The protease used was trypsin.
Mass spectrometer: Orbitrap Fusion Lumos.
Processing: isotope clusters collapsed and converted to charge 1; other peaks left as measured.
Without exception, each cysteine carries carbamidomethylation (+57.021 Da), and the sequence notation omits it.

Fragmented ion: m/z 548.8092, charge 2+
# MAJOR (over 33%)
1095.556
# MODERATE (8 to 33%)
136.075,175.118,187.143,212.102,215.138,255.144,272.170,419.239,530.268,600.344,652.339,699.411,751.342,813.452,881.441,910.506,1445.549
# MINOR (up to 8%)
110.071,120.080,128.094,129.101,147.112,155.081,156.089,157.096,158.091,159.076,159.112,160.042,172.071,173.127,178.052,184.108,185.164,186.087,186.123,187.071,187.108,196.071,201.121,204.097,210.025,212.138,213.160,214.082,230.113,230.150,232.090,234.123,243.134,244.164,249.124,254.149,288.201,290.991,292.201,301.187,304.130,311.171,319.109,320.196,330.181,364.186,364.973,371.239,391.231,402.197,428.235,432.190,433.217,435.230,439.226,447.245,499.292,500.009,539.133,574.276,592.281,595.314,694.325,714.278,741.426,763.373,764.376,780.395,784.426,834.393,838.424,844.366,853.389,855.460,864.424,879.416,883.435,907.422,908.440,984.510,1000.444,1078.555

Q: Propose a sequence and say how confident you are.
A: {"VSPNVTQPVR": 0.95}

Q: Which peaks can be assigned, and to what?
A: 158.091 = y1-NH3, 159.112 = a2, 175.118 = y1, 187.108 = b2, 371.239 = y3, 447.245 = y8-NH3 2+, 499.292 = y4, 600.344 = y5, 699.411 = y6, 813.452 = y7, 910.506 = y8

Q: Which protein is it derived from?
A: Polynucleotide 5'-hydroxyl-kinase NOL9 (Nol9, Q3TZX8), residues 127 to 136.

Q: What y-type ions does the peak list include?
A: y1, y3, y4, y5, y6, y7 and y8.

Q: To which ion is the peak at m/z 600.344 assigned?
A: m/z 600.344 is labelled y5, which refers to the last 5 residues (TQPVR), charge 1+.

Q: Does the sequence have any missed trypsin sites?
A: There are none.